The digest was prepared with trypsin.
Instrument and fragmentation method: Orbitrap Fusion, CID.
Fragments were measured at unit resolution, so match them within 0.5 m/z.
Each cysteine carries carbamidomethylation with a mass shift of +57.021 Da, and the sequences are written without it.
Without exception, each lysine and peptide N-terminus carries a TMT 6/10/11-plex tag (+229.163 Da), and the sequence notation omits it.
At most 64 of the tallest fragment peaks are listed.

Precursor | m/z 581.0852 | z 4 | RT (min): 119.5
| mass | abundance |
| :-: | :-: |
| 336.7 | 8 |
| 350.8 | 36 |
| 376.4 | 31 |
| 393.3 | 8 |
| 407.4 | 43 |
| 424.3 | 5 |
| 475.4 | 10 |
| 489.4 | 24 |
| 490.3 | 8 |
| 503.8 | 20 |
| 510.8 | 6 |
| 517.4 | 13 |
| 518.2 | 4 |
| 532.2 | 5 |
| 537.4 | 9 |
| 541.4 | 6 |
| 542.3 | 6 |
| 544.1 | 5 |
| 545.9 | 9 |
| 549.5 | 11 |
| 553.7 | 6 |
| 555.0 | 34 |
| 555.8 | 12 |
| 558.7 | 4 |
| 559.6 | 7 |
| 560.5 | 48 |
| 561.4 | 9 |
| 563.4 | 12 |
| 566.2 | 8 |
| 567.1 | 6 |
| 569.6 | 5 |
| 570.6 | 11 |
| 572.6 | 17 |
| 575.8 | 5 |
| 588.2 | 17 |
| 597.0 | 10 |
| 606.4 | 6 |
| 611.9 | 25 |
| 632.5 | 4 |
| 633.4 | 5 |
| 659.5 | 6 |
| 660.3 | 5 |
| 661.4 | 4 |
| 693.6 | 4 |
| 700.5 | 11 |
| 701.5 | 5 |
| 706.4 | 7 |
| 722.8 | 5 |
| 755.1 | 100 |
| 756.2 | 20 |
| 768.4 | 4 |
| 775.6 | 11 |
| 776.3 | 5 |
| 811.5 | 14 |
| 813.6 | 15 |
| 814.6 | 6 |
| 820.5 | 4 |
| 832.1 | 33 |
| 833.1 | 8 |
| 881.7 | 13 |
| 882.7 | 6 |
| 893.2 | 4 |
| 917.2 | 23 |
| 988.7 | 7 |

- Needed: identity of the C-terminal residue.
  Lysine, K.

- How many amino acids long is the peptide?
  It has 17 residues.

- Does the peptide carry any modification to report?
  No modifications to list.

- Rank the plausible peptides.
  1. GHLYLPGMDHAQLVAIK (0.99)

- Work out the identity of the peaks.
  y(12)(2+) = 755.1, y(3) = 560.5, b(5)(2+) = 407.4, b(4)(2+) = 350.8, y(8)(2+) = 555.0, b(13)(2+) = 832.1, y(1) = 376.4, y(2) = 489.4, b(15)(2+) = 917.2, y(12)(3+) = 503.8, b(14)(3+) = 588.2, b(5) = 813.6, y(13)(2+) = 811.5, b(14)(2+) = 881.7, b(12)(3+) = 517.4, b(4) = 700.5, b(12)(2+) = 775.6, b(3) = 537.4, y(3)+i = 561.4, y(2)+i = 490.3, y(11)(2+) = 706.4, y(4) = 659.5, b(5)+i = 814.6, b(4)+i = 701.5, b(2) = 424.3, y(14)(2+) = 893.2

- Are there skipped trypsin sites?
  No missed sites.